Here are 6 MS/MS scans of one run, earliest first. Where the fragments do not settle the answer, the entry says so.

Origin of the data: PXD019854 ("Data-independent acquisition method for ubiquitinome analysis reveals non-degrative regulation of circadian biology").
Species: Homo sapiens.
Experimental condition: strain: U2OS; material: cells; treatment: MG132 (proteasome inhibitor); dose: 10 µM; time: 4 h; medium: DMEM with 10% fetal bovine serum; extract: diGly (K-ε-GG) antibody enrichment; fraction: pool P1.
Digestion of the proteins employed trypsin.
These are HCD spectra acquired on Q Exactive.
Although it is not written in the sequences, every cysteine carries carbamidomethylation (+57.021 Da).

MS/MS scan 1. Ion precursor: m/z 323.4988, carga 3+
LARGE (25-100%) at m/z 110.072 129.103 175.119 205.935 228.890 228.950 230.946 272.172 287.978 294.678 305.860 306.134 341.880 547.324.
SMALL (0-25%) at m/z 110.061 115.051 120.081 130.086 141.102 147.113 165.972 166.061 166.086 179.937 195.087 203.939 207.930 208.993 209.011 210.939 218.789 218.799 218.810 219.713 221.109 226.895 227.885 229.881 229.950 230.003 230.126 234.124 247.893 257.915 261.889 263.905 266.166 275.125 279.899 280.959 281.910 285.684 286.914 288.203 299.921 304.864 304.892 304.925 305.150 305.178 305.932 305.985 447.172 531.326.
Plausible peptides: unidentified

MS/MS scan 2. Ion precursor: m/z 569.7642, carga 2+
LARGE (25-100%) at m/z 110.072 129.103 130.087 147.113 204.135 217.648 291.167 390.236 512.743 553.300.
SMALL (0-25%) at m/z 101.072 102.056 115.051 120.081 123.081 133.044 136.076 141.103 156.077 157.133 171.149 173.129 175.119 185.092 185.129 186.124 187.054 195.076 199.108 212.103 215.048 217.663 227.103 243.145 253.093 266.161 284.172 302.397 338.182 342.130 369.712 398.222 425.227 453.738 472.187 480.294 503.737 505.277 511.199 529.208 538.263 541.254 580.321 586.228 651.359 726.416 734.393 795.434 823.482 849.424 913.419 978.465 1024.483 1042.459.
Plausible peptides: unassigned

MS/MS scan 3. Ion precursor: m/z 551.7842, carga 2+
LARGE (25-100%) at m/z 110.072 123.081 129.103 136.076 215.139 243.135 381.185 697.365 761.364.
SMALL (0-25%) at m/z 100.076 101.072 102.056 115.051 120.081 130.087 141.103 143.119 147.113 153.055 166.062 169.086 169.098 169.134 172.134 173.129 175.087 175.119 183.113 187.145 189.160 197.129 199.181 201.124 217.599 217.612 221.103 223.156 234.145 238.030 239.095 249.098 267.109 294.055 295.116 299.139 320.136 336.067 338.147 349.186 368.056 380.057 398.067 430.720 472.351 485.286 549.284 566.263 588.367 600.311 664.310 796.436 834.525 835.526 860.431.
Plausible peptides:
- LEVPDM(ox)NIR: 65%
What each peak is:
- 102.056: immonium E
- 175.119: y1
- 215.139: a2
- 243.135: b2
- 349.186: y6-CH4SO^2
- 381.185: y6^2
- 430.720: y7^2
- 485.286: y4-CH4SO
- 549.284: y4
- 600.311: y5-CH4SO
- 664.310: y5
- 697.365: y6-CH4SO
- 761.364: y6
- 796.436: y7-CH4SO
- 860.431: y7

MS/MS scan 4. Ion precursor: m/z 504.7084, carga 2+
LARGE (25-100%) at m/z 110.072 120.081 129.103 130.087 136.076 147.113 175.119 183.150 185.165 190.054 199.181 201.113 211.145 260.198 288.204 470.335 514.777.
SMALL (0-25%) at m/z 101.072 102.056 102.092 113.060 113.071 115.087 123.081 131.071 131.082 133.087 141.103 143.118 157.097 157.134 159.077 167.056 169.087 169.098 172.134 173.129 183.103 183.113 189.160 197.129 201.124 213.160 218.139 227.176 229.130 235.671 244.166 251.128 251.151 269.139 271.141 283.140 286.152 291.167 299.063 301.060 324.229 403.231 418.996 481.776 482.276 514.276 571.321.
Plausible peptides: no peptide assigned

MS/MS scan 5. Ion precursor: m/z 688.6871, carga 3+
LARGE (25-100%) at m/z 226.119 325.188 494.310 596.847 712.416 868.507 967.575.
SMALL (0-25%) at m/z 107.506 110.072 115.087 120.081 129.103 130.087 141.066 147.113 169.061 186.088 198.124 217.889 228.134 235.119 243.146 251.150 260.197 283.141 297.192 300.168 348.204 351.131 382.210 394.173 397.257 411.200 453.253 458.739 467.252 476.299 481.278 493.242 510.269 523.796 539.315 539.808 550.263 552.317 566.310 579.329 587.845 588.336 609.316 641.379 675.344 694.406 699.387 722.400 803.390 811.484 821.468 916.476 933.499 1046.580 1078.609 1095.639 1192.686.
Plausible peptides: no reliable match
Seems to contain ions of: ANPQVGVAFPHIK, 2+, precursor 689.39. Ions: y1 147.113, b2 186.088, y2 260.197, b3 283.141, y3 397.257, b4 411.200, y4 494.310, b5 510.269, y5 641.379, y6 712.416, y7 811.484, y8 868.507, y9 967.575, y11 1192.686

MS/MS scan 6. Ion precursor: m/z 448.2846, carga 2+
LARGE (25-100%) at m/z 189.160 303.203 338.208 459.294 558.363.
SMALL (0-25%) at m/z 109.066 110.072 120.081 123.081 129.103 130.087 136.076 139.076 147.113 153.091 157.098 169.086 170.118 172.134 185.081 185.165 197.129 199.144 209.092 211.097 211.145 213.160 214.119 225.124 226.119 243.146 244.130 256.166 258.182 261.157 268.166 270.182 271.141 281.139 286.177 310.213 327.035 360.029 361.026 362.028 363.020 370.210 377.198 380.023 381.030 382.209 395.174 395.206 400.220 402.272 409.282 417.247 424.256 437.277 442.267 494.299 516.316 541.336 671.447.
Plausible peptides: unknown